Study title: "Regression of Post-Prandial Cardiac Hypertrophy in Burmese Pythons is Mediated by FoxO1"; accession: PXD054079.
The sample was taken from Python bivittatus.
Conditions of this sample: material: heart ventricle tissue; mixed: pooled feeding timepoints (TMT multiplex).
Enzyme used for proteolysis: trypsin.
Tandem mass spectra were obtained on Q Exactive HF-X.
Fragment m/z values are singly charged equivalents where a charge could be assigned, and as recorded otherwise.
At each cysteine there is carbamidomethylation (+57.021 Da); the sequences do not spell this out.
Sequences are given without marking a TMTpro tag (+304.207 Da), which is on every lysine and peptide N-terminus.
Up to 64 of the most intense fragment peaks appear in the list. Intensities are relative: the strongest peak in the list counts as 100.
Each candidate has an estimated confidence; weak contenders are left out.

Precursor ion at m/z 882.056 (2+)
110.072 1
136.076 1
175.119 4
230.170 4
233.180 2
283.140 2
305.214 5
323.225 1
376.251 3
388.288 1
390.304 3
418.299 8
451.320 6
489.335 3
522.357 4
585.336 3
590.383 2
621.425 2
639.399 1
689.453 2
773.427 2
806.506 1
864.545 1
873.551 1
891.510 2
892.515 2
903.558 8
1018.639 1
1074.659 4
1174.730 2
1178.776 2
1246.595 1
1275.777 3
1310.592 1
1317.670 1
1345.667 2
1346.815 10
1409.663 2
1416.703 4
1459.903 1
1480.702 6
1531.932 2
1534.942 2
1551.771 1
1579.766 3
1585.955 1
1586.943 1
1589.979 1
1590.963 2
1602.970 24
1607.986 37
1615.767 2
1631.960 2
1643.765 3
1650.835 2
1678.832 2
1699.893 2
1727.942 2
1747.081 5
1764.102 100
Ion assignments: 175.12 -> y1+ | 585.34 -> y5+ | 1074.66 -> y7+ | 418.30 -> b1+ | 489.34 -> b2+ | 590.38 -> b3+ | 689.45 -> b4+ | 1178.78 -> b6+ | 390.30 -> a1+ | 305.21 -> cleaved tag
Peptide call: IATVGKPALER
Match confidence: fairly high
Alternatives: none close
Mods: only the fixed ones; Theoretical neutral mass: 1762.0962 Da; Intensity explained: 11%; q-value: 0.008; Protein match: Dipeptidyl peptidase 3 (DPP3, A0A9F2QZN9); Position in protein: 608-618; Organism: Python bivittatus; Neutral mass: 1762.097 Da; Order taken from the database: G5-K6, P7-E10